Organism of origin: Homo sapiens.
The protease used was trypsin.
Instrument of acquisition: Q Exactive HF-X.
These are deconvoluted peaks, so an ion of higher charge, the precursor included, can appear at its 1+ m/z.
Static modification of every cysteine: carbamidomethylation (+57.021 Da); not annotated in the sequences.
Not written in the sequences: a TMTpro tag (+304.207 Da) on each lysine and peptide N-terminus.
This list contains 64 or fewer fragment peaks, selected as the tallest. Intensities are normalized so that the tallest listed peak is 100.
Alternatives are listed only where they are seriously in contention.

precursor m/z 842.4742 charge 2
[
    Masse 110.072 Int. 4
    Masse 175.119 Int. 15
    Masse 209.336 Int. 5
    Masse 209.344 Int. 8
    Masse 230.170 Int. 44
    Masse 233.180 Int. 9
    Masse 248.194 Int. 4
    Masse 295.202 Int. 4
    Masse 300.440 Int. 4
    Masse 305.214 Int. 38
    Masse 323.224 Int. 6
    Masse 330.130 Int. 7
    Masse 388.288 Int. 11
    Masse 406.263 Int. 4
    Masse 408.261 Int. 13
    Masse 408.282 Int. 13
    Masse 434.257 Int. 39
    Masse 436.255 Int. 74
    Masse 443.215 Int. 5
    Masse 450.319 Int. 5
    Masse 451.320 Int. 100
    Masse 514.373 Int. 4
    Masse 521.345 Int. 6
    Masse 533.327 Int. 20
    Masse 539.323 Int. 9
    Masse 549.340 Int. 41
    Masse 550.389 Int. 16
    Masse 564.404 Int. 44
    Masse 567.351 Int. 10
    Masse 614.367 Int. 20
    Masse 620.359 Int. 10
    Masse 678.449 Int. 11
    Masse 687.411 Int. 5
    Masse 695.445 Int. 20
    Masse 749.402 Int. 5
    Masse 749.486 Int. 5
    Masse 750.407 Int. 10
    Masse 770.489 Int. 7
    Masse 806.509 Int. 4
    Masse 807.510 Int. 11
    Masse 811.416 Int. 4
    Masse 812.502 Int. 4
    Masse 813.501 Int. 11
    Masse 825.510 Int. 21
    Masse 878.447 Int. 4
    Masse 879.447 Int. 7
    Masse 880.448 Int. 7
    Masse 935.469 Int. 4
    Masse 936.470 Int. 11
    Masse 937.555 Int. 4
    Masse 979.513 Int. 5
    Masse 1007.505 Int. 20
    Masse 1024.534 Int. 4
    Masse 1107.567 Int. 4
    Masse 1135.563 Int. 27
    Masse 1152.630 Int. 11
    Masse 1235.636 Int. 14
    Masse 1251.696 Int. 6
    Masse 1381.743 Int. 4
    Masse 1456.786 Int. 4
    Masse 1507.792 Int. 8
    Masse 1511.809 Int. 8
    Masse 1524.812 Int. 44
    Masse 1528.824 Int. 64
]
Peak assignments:
y1	451.32
y2	550.39
y3	678.45
y4	749.49
y5	806.51
b1	434.26
b2	533.33
b3	620.36
b4	749.40
b5	878.45
b6	935.47
a1	406.26
tag ion	305.21
ID: EVSEEGAQVK (99%)
Cleavages seen: 9 of 9; Taxon: Homo sapiens; Neutral mass: 1682.934 Da; Cleavage: one end was not made by the enzyme; Order not fixed by the main ion series: none